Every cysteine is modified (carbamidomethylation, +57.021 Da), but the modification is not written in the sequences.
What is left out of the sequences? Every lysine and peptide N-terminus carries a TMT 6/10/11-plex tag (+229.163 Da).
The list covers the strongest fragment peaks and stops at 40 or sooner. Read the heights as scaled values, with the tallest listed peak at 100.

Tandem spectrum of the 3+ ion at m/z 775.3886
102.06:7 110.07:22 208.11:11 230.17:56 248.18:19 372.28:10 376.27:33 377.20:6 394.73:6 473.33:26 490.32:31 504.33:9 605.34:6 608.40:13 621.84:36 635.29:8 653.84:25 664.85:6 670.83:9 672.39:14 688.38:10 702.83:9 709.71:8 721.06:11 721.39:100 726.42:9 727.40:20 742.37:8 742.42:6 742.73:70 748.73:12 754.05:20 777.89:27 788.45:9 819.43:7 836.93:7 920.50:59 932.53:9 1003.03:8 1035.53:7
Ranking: {"M(ox)IIS(ph)PERHDPFADGGK": 0.99}
Elemental formula: C93[13C]8H161N24[15N]2O32PS; Calculated mass: 2323.1438 Da; Bonds covered: 8 of 15; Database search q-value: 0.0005; From protein: Splicing factor 3B subunit 1 (sf3b1, F1QQZ1)
Fragment matches: imm(E) = 102.06 | imm(H) = 110.07 | whole tag = 230.17 | y1 = 376.27 | b1 = 377.20 | y3 = 490.32 | y4 = 605.34 | internal PERHD = 635.29 | b9-H3PO4++ = 653.84 | y10++ = 664.85 | b4-H3PO4 = 672.39 | b9++ = 702.83 | precursor-H3PO4+++ = 742.73 | precursor-CH4SO+++ = 754.05 | y12++ = 777.89 | y7 = 920.50 | y8 = 1035.53

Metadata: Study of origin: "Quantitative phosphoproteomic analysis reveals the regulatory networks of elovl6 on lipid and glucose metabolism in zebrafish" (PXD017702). The sample originates from Danio rerio. Recorded for this sample: material: liver; extract: IMAC phosphopeptide enrichment; tmt mix: wild type and elovl6 knockout livers. The proteins underwent trypsin digestion. These are HCD spectra acquired on Q Exactive Plus.